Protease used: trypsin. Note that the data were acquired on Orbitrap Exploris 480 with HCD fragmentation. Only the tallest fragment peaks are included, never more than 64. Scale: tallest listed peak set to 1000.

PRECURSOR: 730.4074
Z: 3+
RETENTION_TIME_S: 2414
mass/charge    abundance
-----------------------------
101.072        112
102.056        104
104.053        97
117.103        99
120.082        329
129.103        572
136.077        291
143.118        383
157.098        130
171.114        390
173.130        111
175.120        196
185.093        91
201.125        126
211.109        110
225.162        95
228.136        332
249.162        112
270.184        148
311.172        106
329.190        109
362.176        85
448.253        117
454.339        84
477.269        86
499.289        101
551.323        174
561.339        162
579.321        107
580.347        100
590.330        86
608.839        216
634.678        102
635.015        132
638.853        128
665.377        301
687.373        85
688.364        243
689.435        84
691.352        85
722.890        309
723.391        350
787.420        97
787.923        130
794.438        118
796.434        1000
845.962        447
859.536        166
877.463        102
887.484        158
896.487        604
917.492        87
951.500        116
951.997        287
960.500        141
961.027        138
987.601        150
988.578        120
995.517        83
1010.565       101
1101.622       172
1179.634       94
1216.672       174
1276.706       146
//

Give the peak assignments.
175.120	y1 +R
448.253	y4 +TTA
561.339	y5 +L
689.435	y6 +K
859.536	y8 +GL
987.601	y10 +GA
551.323	y11++ +N
1216.672	y12 +D
608.839	y12++
665.377	y13++ +L
722.890	y14++ +D
796.434	y15++ +F
845.962	y16++ +V
896.487	y17++ +T
171.114	b2 +GI
270.184	b3 +V
499.289	b5 +QT
329.190	y3-H2O
787.420	y15-H2O++
787.923	y15-NH3++
887.484	y17-H2O++
951.500	y18-H2O++
951.997	y18-NH3++
580.347	b6-H2O
143.118	a2
173.130	internal-TV-CO
201.125	internal-TV
228.136	internal-VQ
101.072	imm Q
120.082	imm F
723.391	y14++ isotope

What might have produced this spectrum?
GIVQTVFDLDNGAGLKLTTAR (near certain, 99%)

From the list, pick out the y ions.
y1, y4, y5, y6, y8, y10, y11, y12, y13, y14, y15, y16 and y17.

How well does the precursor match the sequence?
The computed m/z is 730.4023; the error is therefore +6.9 ppm.